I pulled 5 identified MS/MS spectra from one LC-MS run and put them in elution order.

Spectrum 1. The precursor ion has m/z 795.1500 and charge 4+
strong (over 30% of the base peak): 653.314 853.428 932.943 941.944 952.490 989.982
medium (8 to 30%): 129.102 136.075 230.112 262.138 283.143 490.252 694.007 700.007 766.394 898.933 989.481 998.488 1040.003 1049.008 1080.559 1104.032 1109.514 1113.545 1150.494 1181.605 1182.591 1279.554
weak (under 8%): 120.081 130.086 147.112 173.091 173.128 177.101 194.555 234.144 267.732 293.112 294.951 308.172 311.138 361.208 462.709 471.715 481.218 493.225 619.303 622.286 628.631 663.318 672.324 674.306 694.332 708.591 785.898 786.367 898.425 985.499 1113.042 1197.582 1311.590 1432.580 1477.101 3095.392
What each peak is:
147.112	y1
262.138	y2
361.208	y3
490.252	y4
653.314	y5
766.394	y6
853.428	y7
952.490	y8
1080.559	y9
1181.605	y10
173.091	b2
674.306	b6
898.425	b16++
941.944	b17++
998.488	b18++
1049.008	b19++
1113.042	b20++
129.102	y1-H2O
130.086	y1-NH3
471.715	b9-H2O++
932.943	b17-H2O++
989.481	b18-H2O++
989.982	b18-NH3++
1040.003	b19-H2O++
1104.032	b20-H2O++
1197.582	b22-NH3++
230.112	int TQ
293.112	int YE
493.225	int SIYE
136.075	immonium Y
898.933	b16++ isotope
1113.545	b20++ isotope
Peptide call: ATTEDRNTALETLHQNSITQVSIYEVDK selected as M+1 (fairly high)
Elemental formula: C134H218N38O51
Theoretical neutral mass: 3175.5633 Da
Cleavages seen: 14 of 27
Species: Homo sapiens
Measured neutral mass: 3176.571 Da (M+1 peak)
Residues whose order the peaks leave open: A1-T2, T3-R6, N7-N16

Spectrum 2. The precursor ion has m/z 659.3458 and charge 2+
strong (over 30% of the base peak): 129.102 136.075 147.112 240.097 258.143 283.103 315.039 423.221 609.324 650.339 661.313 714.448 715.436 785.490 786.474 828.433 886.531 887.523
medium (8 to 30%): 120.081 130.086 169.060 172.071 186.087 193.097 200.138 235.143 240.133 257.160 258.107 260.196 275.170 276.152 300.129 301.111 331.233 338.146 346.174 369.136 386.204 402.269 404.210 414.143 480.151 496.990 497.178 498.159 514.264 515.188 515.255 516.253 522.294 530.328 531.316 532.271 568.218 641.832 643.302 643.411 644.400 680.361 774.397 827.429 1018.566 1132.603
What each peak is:
147.112	y1
260.196	y2
331.233	y3
402.269	y4
531.316	y5
644.400	y6
715.436	y7
786.474	y8
887.523	y9
1018.566	y10
1132.603	y11
186.087	b2
300.129	b3
129.102	y1-H2O
130.086	y1-NH3
169.060	b2-NH3
283.103	b3-NH3
414.143	b4-NH3
515.188	b5-NH3
650.339	precursor-H2O++
Peptide call: QGNMTAALQ(+0.98)AALK (high)
Elemental formula: C55H96N16O19S
Theoretical neutral mass: 1316.6758 Da
Cleavages seen: 11 of 12
Species: Homo sapiens
Measured neutral mass: 1316.677 Da
Residues whose order the peaks leave open: Q1-G2

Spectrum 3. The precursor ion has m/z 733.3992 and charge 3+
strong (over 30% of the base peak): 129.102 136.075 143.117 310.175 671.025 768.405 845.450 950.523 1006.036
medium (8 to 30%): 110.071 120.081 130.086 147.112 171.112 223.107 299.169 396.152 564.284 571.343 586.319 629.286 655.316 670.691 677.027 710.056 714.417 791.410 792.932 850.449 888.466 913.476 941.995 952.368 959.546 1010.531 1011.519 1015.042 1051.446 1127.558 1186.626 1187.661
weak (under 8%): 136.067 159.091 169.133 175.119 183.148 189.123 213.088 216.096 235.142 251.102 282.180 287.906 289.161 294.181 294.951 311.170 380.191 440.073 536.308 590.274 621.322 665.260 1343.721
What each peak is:
147.112	y1
310.175	y2
586.319	y4
714.417	y5
845.450	y6
536.308	y8++
1186.626	y9
792.932	y13++
850.449	y14++
950.523	y16++
171.112	b2
299.169	b3
913.476	b9
1127.558	b11
564.284	b11++
888.466	b16++
129.102	y1-H2O
130.086	y1-NH3
941.995	y16-NH3++
1006.036	y17-NH3++
143.117	a2
216.096	int QS
136.075	immonium Y
Peptide call: AVQSLDKNGVDLLMKYIYK (high)
Elemental formula: C100H164N24O29S
Theoretical neutral mass: 2197.1817 Da
Cleavages seen: 13 of 18
Species: Homo sapiens
Measured neutral mass: 2197.176 Da
Residues whose order the peaks leave open: A1-V2, S4-L5, K7-G9

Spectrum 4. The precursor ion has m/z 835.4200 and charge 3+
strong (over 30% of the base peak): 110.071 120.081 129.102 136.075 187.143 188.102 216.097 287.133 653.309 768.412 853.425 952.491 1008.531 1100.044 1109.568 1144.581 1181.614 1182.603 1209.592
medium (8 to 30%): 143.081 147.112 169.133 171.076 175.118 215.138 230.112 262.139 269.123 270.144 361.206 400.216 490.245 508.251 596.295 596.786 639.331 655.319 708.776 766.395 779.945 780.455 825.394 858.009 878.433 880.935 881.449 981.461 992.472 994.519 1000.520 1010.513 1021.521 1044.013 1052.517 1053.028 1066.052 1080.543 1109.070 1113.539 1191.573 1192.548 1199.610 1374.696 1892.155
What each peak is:
147.112	y1
262.139	y2
361.206	y3
490.245	y4
653.309	y5
766.395	y6
853.425	y7
952.491	y8
1080.543	y9
1181.614	y10
880.935	y15++
1052.517	y18++
1109.070	y19++
1144.581	y20++
216.097	b2
287.133	b3
400.216	b4
1209.592	b11
129.102	y1-H2O
639.331	y11-NH3++
1044.013	y18-NH3++
1100.044	y19-H2O++
269.123	b3-H2O
1191.573	b11-H2O
1192.548	b11-NH3
596.295	b11-H2O++
596.786	b11-NH3++
188.102	a2
187.143	int TL-CO
215.138	int TL
230.112	int TQ
110.071	immonium H
136.075	immonium Y
1053.028	y18++ isotope
1109.568	y19++ isotope
Peptide call: NTALETLHQNSITQVSIYEVDK selected as M+1 (fairly high)
Elemental formula: C108H175N29O39
Theoretical neutral mass: 2502.2602 Da
Cleavages seen: 15 of 21
Species: Homo sapiens
Measured neutral mass: 2503.238 Da (M+1 peak)
Residues whose order the peaks leave open: N1-T2, E5-L7, H8-S11

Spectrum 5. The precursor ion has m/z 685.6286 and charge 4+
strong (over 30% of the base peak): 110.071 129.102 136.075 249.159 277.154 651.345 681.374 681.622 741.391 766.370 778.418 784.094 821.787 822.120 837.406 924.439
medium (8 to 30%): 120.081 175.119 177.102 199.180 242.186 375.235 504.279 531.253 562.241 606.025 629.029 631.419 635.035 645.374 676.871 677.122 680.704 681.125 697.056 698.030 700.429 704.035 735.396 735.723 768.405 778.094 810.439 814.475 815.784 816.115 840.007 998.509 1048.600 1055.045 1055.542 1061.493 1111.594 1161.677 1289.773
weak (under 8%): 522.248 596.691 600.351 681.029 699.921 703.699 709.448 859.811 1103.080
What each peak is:
175.119	y1
375.235	y3
504.279	y4
651.345	y5
766.370	y6
837.406	y7
924.439	y8
1061.493	y9
531.253	y9++
998.509	y17++
1055.045	y18++
703.699	y18+++
1111.594	y19++
741.391	y19+++
784.094	y20+++
821.787	y21+++
277.154	b2
631.419	b5
709.448	b12++
840.007	b14++
606.025	b15+++
635.035	b16+++
697.056	b18+++
522.248	y9-H2O++
1103.080	y19-NH3++
249.159	a2
681.125	precursor-H2O++++
681.374	precursor-NH3++++
242.186	int IK
110.071	immonium H
120.081	immonium F
136.075	immonium Y
681.622	precursor-NH3++++ isotope
704.035	y18+++ isotope
822.120	y21+++ isotope
1055.542	y18++ isotope
Peptide call: YLIKLLLLRGYAFNHSADFETVR (high)
Elemental formula: C129H199N33O33
Theoretical neutral mass: 2738.4908 Da
Cleavages seen: 14 of 22
Species: Homo sapiens
Measured neutral mass: 2738.485 Da
Residues whose order the peaks leave open: Y1-L2, L7-A12, F13-N14, T21-V22

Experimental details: Species: Homo sapiens. Digestion of the proteins employed trypsin. Fragmentation: HCD.